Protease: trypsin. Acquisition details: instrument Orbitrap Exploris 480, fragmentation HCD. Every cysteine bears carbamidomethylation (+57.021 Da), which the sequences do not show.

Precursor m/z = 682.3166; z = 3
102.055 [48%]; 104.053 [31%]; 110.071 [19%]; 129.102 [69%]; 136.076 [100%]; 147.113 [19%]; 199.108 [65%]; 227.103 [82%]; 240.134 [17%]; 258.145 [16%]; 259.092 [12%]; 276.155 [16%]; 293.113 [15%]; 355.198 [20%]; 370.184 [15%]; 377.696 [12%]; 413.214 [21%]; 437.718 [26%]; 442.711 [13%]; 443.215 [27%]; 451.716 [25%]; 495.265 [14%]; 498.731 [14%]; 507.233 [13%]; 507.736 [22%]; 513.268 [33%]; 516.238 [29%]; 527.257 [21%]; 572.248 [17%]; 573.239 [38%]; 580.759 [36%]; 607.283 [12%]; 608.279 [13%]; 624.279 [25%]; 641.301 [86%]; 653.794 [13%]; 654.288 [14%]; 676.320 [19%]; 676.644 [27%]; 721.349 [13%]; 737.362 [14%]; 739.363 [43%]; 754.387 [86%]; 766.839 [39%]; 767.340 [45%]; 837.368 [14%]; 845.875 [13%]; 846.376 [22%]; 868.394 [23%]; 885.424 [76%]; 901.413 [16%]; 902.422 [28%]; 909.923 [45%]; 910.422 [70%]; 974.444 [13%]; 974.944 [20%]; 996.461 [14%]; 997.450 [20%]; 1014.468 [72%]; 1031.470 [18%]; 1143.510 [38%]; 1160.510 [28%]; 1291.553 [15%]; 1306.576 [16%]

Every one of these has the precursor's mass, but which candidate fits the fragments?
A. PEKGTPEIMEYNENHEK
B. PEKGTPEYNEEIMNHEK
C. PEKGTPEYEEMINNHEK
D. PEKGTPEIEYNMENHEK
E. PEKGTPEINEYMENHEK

C: PEKGTPEYEEMINNHEK. Ion matches (b and y): 15 for A, 19 for B, 30 for C, 15 for D and 15 for E.

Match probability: 99%
Assignments: 102.055: E immonium, 104.053: M immonium, 110.071: H immonium, 129.102: y1-H2O, 136.076: Y immonium, 147.113: y1, 199.108: a2, 227.103: b2, 258.145: y2-H2O, 259.092: internal-EE, 276.155: y2, 293.113: internal-EY, 355.198: b3, 370.184: b7++, 377.696: y6++, 413.214: y3, 442.711: b8-H2O++, 443.215: y7++, 451.716: b8++, 498.731: y8-H2O++, 507.233: b9-H2O++, 507.736: y8++, 513.268: b5, 516.238: b9++, 527.257: y4, 580.759: b10++, 624.279: y5-NH3, 641.301: y5, 653.794: y10++, 676.644: p-NH3+++, 721.349: b7-H2O, 737.362: y6-NH3, 739.363: b7, 754.387: y6, 766.839: y12++, 767.340: y12++ isotope, 837.368: y14-NH3++, 845.875: y14++, 846.376: y14++ isotope, 868.394: y7-NH3, 885.424: y7, 901.413: y15-NH3++, 902.422: b8, 909.923: y15++, 910.422: y15++ isotope, 974.444: y16++, 974.944: y16++ isotope, 996.461: y8-H2O, 997.450: y8-NH3, 1014.468: y8, 1031.470: b9, 1143.510: y9, 1160.510: b10, 1291.553: b11, 1306.576: y10